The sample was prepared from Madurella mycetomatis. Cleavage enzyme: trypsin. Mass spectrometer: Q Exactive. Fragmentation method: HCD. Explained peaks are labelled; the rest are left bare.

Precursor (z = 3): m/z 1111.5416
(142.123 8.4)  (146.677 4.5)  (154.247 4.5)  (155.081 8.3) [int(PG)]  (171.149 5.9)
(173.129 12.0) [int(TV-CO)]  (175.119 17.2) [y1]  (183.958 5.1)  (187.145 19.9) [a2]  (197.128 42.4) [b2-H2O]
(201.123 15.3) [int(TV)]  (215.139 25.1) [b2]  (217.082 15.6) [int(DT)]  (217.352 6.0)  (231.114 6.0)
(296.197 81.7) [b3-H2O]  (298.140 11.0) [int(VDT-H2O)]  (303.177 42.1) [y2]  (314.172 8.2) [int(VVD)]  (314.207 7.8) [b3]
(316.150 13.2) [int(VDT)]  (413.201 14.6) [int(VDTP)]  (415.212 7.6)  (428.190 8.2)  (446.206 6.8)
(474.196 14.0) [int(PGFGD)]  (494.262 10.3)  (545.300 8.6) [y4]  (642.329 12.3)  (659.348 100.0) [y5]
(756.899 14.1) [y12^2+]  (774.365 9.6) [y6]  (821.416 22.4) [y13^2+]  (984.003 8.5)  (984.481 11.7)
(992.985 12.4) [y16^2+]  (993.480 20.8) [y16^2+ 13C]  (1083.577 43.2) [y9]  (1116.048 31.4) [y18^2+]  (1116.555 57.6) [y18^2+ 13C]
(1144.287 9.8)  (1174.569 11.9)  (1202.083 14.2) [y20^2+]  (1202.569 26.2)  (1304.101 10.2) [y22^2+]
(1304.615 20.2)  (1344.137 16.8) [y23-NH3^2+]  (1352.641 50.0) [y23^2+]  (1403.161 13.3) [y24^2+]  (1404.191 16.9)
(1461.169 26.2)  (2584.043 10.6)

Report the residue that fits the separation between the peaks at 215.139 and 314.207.
The two peaks differ by 99.068; this matches valine (V), residue mass 99.068.

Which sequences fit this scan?
LTVVDTPGFGDFVNNDESWRPIVDNIEQR (confidence 99%)